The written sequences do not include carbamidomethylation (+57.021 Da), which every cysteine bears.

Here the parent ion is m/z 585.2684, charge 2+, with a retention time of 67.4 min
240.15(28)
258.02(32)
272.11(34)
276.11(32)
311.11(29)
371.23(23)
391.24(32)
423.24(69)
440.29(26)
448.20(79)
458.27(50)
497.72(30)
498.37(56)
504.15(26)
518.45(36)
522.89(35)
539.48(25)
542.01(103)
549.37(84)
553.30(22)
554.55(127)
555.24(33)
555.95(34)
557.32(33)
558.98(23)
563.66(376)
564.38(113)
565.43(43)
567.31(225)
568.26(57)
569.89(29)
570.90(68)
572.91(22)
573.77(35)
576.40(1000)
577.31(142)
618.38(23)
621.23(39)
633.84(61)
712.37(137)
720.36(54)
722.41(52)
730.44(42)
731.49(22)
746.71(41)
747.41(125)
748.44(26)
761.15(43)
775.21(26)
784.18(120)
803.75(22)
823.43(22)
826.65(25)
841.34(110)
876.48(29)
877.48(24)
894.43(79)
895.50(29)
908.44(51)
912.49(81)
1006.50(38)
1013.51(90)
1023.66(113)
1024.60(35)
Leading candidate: [Carbamyl]-LTAEYTGDEK
ID confidence: 85%
Modified residues: carbamylation on the N-terminus; Chemical formula: C49H76N12O21; Calculated mass: 1168.5248 Da; Mass error: -2.2 ppm; Share of listed intensity explained: 41%; Protein match: D-alanyl-D-alanine carboxypeptidase DacA (dacA, P08750); Precursor neutral mass: 1168.522 Da; Order not shown by the fragments: D8-E9
Assignments: [(391.24, "y3"), (448.20, "y4"), (549.37, "y5"), (712.37, "y6"), (841.34, "y7"), (912.49, "y8"), (1013.51, "y9"), (458.27, "b4"), (722.41, "b6"), (1023.66, "b9"), (823.43, "y7-H2O"), (240.15, "b2-H2O"), (440.29, "b4-H2O"), (876.48, "b8-H2O"), (576.40, "p-H2O^2"), (1024.60, "b9 M+1")]

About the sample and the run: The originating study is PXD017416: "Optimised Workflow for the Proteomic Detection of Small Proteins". Sample organism: Bacillus subtilis subsp. subtilis str. 168. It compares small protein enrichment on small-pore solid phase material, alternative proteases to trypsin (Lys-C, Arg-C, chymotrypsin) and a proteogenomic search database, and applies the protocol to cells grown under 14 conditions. Recorded for this sample: strain: 168 trp+; material: cells; extract: Lys-C digest; method: LTQ Orbitrap Elite, CID. The protease used was trypsin. The experiment used CID for fragmentation. Fragments were measured at unit resolution, so match them within 0.5 m/z.